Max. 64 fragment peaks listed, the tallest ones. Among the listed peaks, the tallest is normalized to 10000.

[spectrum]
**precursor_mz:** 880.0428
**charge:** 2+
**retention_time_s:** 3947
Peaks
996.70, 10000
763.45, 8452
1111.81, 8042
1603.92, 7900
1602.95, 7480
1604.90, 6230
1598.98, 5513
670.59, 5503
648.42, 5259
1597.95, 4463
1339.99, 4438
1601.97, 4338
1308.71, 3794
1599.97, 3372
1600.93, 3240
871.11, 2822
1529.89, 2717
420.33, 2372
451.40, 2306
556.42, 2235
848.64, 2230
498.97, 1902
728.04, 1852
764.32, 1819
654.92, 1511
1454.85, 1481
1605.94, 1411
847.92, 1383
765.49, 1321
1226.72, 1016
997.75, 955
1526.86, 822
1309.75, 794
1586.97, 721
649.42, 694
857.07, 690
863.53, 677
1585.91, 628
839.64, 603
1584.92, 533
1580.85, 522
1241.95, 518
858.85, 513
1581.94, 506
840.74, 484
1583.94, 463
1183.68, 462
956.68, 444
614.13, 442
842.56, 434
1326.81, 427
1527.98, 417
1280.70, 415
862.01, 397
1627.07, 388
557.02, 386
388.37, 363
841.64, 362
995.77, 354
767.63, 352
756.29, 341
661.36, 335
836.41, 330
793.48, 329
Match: [+304.2071]-DLDDLK[+304.2071]K[+304.2071]
Reliability: 90%
Alternatives: n/a
Modified residues: a TMTpro tag on the N-terminus, a TMTpro tag on K6 and a TMTpro tag on K7; Monoisotopic mass: 1758.0709 Da; Precursor error: +0.1 ppm; Intensity explained: 47%; Bonds covered: 5 of 6; Precursor neutral mass: 1758.071 Da; Residues whose order the peaks leave open: L5-K6
Peak labels: 996.70 is y3 | 763.45 is b4 | 1111.81 is y4 | 670.59 is y6^2 | 648.42 is b3 | 1339.99 is y6 | 1308.71 is b6 | 871.11 is prec-18^2 | 420.33 is b1 | 451.40 is y1 | 556.42 is y4^2 | 764.32 is b4 M+1 | 654.92 is b6^2 | 1226.72 is y5 | 997.75 is y3 M+1 | 1309.75 is b6 M+1 | 649.42 is b3 M+1 | 614.13 is y5^2

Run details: Material from Mus musculus was analysed. Experimental condition: material: retina; mixed conditions: nine mouse strains at 4, 12 and 18 months, both sexes, plus pooled carrier channel. enzyme=trypsin. How were the spectra acquired? On Orbitrap Eclipse, using CID. Fragment masses are of low resolution, good to about 0.5 m/z.